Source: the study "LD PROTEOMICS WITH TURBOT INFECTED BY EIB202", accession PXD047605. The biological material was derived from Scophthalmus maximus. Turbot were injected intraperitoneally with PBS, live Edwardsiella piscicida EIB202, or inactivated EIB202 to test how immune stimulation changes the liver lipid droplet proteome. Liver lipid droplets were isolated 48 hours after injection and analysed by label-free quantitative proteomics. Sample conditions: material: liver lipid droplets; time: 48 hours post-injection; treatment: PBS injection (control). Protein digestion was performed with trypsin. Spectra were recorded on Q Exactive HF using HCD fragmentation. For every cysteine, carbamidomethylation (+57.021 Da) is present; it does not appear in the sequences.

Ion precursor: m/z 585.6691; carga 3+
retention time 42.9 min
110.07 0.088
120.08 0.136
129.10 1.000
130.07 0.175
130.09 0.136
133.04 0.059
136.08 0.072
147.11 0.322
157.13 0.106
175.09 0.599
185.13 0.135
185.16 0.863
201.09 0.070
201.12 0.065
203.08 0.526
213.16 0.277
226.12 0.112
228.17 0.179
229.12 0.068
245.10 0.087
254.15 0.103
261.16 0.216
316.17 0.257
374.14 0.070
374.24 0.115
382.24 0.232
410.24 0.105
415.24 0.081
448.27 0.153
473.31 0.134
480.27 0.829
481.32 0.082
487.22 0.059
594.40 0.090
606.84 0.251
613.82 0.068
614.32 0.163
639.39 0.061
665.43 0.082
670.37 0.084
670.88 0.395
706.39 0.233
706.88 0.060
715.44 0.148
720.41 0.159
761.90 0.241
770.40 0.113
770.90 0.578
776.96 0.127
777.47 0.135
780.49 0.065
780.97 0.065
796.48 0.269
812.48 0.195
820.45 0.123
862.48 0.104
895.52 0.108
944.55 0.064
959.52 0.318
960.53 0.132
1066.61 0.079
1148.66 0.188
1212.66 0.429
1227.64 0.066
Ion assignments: 147.11 (y1); 261.16 (y2); 374.24 (y3); 473.31 (y4); 715.44 (y6); 862.48 (y7); 959.52 (y8); 480.27 (y8++); 1212.66 (y11); 606.84 (y11++); 670.88 (y12++); 720.41 (y13++); 776.96 (y14++); 812.48 (y15++); 203.08 (b2); 316.17 (b3); 415.24 (b4); 796.48 (b8); 129.10 (y1-H2O); 130.09 (y1-NH3); 895.52 (y8-CH4SO); 448.27 (y8-CH4SO++); 175.09 (a2); 185.16 (internal IV-CO); 213.16 (internal IV); 228.17 (internal VK); 245.10 (internal PM[Oxidation]); 254.15 (internal PGV); 374.14 (internal PM[Oxidation]E); 382.24 (internal VKPG); 487.22 (internal PM[Oxidation]EI)
Likeliest peptide: MAIVKPGVPM[Oxidation]EIVLNK (prob. 99%)
Mods: oxidation on M10
Calculated monoisotopic mass: 1753.9834 Da
Mass error: +1.2 ppm
Matched intensity: 69%
Cleavages seen: 12 of 15
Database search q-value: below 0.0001